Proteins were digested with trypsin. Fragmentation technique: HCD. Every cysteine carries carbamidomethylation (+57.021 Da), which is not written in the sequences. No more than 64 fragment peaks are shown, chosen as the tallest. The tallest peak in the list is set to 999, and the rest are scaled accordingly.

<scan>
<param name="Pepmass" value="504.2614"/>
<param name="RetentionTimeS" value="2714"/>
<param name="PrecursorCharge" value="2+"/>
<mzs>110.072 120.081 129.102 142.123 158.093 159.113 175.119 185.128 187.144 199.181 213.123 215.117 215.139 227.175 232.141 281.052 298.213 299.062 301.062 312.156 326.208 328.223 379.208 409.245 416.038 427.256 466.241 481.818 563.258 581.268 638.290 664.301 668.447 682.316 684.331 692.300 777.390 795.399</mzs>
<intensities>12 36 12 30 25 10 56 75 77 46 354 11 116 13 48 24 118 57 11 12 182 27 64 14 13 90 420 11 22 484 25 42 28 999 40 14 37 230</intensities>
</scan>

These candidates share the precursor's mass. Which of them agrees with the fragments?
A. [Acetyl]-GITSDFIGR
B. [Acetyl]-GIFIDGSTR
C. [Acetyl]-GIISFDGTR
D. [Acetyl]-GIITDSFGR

Choice D ([Acetyl]-GIITDSFGR).

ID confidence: 0.90
Alternative assignments: [Acetyl]-GILTDSFGR 0.10
Peak labels for the leading candidate: 175.119 y1, 232.141 y2, 379.208 y3, 466.241 y4, 581.268 y5, 682.316 y6, 795.399 y7, 213.123 b2, 326.208 b3, 427.256 b4, 158.093 y1-NH3, 215.117 y2-NH3, 563.258 y5-H2O, 664.301 y6-H2O, 777.390 y7-H2O, 409.245 b4-H2O, 185.128 a2, 298.213 a3, 187.144 internal IT-CO, 199.181 internal II-CO, 215.139 internal IT, 227.175 internal II, 328.223 internal IIT, 120.081 immonium F